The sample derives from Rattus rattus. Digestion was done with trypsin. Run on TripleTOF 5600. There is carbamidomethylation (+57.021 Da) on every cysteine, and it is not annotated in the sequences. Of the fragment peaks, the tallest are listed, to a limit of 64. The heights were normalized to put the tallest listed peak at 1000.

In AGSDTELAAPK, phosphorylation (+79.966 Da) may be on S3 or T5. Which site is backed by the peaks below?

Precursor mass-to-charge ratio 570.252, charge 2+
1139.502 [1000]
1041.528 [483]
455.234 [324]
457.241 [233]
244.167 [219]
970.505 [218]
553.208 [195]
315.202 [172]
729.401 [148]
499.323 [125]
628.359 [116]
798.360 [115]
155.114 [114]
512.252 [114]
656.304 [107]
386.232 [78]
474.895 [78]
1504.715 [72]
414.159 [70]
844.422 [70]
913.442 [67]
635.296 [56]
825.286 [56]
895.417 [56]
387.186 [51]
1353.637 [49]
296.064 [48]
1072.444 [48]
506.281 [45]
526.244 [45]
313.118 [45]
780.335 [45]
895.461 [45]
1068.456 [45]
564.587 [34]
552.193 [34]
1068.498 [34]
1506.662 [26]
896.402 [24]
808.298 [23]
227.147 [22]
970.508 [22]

AGS[+79.9663]DTELAAPK, modified at S3. Checked against b3 at 296.064 and y7 at 729.401: S3 fits, no fit for T5.

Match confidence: 99%
Identified fragments: 244.167 [y2 +PK] | 315.202 [y3 +A] | 499.323 [y5 +LA] | 628.359 [y6 +E] | 729.401 [y7 +T] | 1068.456 [y10 +GS[+79.9663]D] | 296.064 [b3 +AGS[+79.9663]] | 825.286 [b8] | 457.241 [y9-H3PO4^2] | 313.118 [b4-H3PO4] | 414.159 [b5-H3PO4] | 798.360 [b9-H3PO4] | 895.417 [b10-H3PO4]